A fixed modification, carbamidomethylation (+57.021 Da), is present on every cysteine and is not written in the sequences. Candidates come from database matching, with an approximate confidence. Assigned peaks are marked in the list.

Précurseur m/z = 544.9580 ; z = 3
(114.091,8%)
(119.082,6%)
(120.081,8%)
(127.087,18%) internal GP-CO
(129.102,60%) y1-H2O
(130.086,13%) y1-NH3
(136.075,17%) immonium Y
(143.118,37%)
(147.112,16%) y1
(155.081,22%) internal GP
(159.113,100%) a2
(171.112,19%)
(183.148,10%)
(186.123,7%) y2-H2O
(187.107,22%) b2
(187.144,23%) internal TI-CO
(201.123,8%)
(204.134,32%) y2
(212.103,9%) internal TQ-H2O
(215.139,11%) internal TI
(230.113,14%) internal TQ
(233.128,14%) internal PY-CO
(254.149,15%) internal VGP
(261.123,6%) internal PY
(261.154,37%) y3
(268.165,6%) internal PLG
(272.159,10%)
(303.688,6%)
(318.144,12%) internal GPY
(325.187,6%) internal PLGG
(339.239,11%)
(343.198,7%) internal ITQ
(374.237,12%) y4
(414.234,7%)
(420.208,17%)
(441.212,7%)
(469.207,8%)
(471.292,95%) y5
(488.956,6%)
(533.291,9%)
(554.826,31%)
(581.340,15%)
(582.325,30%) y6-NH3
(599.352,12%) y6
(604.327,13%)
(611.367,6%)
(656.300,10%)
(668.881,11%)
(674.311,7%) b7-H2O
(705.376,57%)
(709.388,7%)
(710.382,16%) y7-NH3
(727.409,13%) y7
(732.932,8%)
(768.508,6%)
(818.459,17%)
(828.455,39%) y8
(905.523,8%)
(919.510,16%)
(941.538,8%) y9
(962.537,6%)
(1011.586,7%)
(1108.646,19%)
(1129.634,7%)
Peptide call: SVGPYSTITQQPLGGK 0.99
Modified residues: none | Formula: C72H117N19O24 | Calculated monoisotopic mass: 1631.8519 Da | Error: +0.2 ppm | Share of listed intensity explained: 62% | Protein: DNA-directed RNA polymerase subunit beta (rpoB, Q8DS46) | Position in protein: 1048-1063 | Protein's organism: Streptococcus mutans | Precursor neutral mass: 1631.852 Da | Residues whose order the peaks leave open: S1-V2, G3-T7
Likely co-fragmented peptide: GLTITAITDGK, charge 2, m/z 545.31; its peaks: b2 171.11, b3 272.16, y4 420.21, y5 533.29, y6 604.33, y7 705.38, y8 818.46, y9 919.51

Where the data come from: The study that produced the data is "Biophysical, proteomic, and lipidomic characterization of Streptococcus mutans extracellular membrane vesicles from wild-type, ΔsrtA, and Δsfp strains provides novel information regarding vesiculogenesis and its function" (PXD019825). Species sampled: Streptococcus mutans serotype C. Experimental condition: material: cytoplasmic membrane; medium: Terleckyj defined medium; genotype: wild type. Cleavage enzyme: trypsin. Recorded on Q Exactive HF.